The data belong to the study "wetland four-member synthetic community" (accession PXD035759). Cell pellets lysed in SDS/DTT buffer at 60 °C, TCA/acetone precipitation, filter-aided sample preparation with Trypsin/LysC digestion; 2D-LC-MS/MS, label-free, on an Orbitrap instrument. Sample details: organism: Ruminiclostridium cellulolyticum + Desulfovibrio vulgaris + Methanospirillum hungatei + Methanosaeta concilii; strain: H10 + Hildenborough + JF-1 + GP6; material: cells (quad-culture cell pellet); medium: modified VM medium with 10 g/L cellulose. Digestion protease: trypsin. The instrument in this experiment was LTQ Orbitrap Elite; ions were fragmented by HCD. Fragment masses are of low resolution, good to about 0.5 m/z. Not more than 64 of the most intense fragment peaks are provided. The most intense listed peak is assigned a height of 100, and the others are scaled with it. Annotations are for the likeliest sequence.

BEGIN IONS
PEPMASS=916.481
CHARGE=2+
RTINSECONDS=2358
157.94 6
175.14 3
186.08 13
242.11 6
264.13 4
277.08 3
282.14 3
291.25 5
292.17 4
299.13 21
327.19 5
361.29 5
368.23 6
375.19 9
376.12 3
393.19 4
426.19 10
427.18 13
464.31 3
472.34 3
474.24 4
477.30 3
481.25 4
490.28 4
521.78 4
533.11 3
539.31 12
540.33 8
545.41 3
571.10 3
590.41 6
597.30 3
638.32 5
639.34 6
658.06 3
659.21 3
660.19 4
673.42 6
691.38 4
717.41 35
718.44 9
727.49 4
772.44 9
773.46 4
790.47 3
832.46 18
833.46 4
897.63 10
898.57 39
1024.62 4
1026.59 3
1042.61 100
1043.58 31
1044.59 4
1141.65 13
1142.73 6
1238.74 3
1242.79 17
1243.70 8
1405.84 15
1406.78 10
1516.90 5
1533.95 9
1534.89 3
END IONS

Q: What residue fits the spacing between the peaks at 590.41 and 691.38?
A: The separation is 100.97, consistent with threonine (T) at residue mass 101.05.

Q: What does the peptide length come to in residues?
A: Residue count: 17.

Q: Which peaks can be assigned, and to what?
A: y1 (175.14), b2 (186.08), b3-NH3 (282.14), b3 (299.13), y3 (361.29), b4 (427.18), y4-H2O (472.34), y4 (490.28), y10²⁺ (521.78), b5 (590.41), b6-H2O (673.42), b6 (691.38), y7 (717.41), y7 13C (718.44), b7-H2O (772.44), b7 (790.47), y8 (832.46), y8 13C (833.46), y10-H2O (1024.62), y10 (1042.61), y10 13C (1043.58), y11 (1141.65), y11 13C (1142.73), y12 (1242.79), y13 (1405.84), y13 13C (1406.78), y14-NH3 (1516.90), y14 (1533.95), y14 13C (1534.89)

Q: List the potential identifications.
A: NAIQYTVPIDGAVESVR
Conf.: almost certain, 99%

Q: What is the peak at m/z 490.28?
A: The ion at m/z 490.28 is y4, corresponding to the last 4 residues (ESVR), charge 1+.

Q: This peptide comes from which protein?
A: Meso-diaminopimelate D-dehydrogenase (Ccel_2533, B8I696, Ruminiclostridium cellulolyticum), residues 169 to 185.